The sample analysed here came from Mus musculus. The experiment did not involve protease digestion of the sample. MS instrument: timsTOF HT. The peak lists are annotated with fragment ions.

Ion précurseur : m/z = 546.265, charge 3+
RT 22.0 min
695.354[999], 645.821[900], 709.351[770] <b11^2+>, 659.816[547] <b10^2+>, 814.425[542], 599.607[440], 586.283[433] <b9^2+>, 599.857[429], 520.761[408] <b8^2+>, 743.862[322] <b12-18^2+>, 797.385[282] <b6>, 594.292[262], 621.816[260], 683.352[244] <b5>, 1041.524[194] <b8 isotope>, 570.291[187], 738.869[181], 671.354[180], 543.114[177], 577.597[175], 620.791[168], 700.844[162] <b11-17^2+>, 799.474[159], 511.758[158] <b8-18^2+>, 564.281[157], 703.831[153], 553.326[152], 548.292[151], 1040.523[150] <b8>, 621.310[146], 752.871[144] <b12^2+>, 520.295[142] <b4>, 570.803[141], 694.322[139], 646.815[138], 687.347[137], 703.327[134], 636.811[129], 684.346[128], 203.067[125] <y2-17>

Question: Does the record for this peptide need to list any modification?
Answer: No reportable modification.

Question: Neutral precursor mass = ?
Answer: Result 1635.773 Da; calc: (m/z − 1.00728) × 3.

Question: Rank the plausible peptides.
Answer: SLRYYNKDMFVSN (99%)